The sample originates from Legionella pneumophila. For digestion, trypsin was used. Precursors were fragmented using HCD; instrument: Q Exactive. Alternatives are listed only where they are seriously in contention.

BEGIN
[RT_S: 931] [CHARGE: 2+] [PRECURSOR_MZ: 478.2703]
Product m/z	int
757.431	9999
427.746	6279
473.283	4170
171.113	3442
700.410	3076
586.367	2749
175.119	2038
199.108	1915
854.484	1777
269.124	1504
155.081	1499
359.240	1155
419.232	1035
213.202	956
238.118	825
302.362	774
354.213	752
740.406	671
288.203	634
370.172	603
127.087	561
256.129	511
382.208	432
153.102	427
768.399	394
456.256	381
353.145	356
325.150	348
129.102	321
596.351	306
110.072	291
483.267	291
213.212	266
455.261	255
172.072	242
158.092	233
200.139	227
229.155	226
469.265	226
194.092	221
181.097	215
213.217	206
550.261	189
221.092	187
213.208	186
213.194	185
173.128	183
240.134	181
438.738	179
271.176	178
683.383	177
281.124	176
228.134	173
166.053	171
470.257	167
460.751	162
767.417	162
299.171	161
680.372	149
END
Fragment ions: y1+ +R at 175.119; y2+ +I at 288.203; y3+ +A at 359.240; y4+ +N at 473.283; y5+ +I at 586.367; y6+ +N at 700.410; y7+ +G at 757.431; y8+ +P at 854.484; y8++ at 427.746; b2+ +TP at 199.108; b3+ +G at 256.129; b4+ +N at 370.172; y1-NH3+ at 158.092; y2-NH3+ at 271.176; y4-NH3+ at 456.256; y6-NH3+ at 683.383; y7-NH3+ at 740.406; y8-NH3++ at 419.232; b2-H2O+ at 181.097; b3-H2O+ at 238.118; b4-NH3+ at 353.145; a2+ at 171.113; a3+ at 228.134; parent-H2O++ at 469.265; internal PG-CO at 127.087; internal PG at 155.081; internal GN at 172.072; internal PGN at 269.124; internal INA at 299.171; internal PGNI at 382.208
Interpretation: TPGNINAIR (0.99)
PTMs: none
Monoisotopic mass: 954.5247 Da
Mass error: +1.4 ppm
Bonds covered: 8 of 8
From protein: Cell shape-determining protein MreB (mreB_1, A0A0C9N220)
Precursor neutral mass: 954.526 Da
Order taken from the database: none